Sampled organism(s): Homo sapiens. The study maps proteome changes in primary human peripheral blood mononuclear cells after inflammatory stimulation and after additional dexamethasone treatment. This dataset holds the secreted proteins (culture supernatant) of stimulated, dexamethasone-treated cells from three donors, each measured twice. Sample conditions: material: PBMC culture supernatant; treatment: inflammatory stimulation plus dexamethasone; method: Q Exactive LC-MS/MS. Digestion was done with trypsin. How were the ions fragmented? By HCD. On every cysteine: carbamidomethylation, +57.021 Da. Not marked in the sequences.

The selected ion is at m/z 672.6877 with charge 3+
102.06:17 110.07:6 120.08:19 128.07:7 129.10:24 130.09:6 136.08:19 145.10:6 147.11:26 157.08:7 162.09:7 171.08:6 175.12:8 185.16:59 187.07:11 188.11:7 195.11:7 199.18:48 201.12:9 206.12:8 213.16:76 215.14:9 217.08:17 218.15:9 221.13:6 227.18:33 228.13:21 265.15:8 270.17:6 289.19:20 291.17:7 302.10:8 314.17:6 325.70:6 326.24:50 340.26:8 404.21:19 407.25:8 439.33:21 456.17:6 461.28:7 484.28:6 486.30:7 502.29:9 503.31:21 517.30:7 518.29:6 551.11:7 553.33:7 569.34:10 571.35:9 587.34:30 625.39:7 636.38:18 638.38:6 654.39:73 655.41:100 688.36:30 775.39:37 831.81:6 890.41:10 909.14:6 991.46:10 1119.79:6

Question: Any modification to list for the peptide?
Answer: No, there is none to report.

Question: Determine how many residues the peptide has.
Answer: Number of residues: 20.

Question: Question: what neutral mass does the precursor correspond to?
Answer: Using (m/z − 1.00728) × 3, the mass is 2015.041 Da.

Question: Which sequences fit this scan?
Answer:
1. VLIIITDGEATDSGNIDAAK (confident)

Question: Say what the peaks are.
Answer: 147.11 is y1; 218.15 is y2; 289.19 is y3; 145.10 is y3++; 404.21 is y4; 517.30 is y5; 688.36 is y7; 775.39 is y8; 890.41 is y9; 991.46 is y10; 213.16 is b2; 326.24 is b3; 439.33 is b4; 129.10 is y1-H2O; 130.09 is y1-NH3; 201.12 is y2-NH3; 185.16 is a2; 302.10 is internal DGE; 340.26 is internal LII; 102.06 is immonium E

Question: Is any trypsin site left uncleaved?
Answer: Count: 0.

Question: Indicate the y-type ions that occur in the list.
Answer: y1, y2, y3, y4, y5, y7, y8, y9 and y10.